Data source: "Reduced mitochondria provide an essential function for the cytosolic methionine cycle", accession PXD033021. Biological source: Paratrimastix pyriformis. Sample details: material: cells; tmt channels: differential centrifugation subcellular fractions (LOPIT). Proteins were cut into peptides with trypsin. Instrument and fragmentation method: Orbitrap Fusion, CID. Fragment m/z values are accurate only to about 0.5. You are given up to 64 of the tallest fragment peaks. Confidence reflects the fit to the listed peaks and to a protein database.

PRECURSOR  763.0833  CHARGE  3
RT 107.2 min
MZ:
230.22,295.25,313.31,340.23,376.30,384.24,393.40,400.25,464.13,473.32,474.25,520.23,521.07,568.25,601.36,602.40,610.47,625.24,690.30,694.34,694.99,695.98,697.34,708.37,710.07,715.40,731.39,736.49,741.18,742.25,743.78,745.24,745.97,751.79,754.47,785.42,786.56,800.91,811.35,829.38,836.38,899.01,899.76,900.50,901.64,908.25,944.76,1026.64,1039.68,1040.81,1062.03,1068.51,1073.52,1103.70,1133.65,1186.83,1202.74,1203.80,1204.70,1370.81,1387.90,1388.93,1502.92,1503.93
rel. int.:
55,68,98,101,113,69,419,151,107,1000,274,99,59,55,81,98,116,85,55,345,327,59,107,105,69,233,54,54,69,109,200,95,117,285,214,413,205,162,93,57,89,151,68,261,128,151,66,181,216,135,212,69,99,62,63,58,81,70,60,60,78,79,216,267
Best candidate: [+229.1629]-GIPISDNIYNADPSQPK[+229.1629]
Certainty: 99%
Mods: a TMT 6/10/11-plex tag on the N-terminus and a TMT 6/10/11-plex tag on K17
Chemical formula: C96[13C]8H165N23[15N]2O32
Calculated mass: 2286.2262 Da
Precursor mass error: +0.8 ppm
Explained intensity: 60%
Backbone bonds with an ion: 11 of 16
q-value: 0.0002
Protein: Cation channel sperm-associated protein subunit beta (PAPYR_9022, A0ABQ8U9G5)
Protein positions: 1134-1150
Protein's organism: Paratrimastix pyriformis
Observed mass: 2286.228 Da
Order taken from the database: G1-I2, P3-I4, D6-I8, N10-A11
Annotation: y1+ 376.30 | y2+ 473.32 | y3+ 601.36 | y5+ 785.42 | y5++ 393.40 | y6+ 900.50 | y9++ 625.24 | y15++ 944.76 | b2+ 400.25 | b4+ 610.47 | b5+ 697.34 | b8+ 1039.68 | b8++ 520.23 | b9+ 1202.74 | b11+ 1387.90 | b11++ 694.34 | b12+ 1502.92 | b12++ 751.79 | b13++ 800.91 | b15++ 908.25 | y8-NH3+ 1068.51 | b11-NH3+ 1370.81 | b15-H2O++ 899.01 | y2+ 13C 474.25 | y5+ 13C 786.56 | y6+ 13C 901.64 | b8+ 13C 1040.81 | b9+ 13C 1203.80 | b11+ 13C 1388.93